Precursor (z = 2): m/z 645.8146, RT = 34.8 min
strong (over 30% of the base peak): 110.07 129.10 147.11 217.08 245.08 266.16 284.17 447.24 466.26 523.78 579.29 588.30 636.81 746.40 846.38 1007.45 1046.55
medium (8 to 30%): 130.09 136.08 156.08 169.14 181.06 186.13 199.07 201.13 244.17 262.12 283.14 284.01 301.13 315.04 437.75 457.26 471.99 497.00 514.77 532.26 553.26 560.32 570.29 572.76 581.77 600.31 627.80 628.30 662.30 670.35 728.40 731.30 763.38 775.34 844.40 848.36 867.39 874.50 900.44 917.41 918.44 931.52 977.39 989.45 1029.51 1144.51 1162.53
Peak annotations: 110.07: H immonium, 129.10: y(1)-H2O, 130.09: y(1)-NH3, 136.08: Y immonium, 147.11: y(1), 186.13: int GK, 217.08: a(2), 245.08: b(2), 266.16: y(2)-H2O, 284.17: y(2), 437.75: y(6)²⁺, 447.24: y(3), 466.26: y(7)²⁺, 523.78: y(8)²⁺, 560.32: y(4), 572.76: b(9)²⁺, 579.29: y(9)-H2O²⁺, 588.30: y(9)²⁺, 636.81: precursor-H2O²⁺, 731.30: b(6), 746.40: y(5), 844.40: b(7), 874.50: y(6), 931.52: y(7), 989.45: b(8)-H2O, 1007.45: b(8), 1046.55: y(8), 1144.51: b(9)
Interpretation: DEN[Deamidated]GKWLYHK
Match confidence: high
Mods: deamidation on N3
Formula: C59H83N15O18
Calculated mass: 1289.6041 Da
Precursor mass error: +8.2 ppm
Share of listed intensity explained: 65%
Cleavages seen: 9 of 9
Protein match: Aldo-keto reductase family 1 member D1 (AKR1D1, P51857)
Protein positions: 135-144

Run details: The sample under study is from Homo sapiens. Digested with trypsin. Note that fragmentation was by HCD.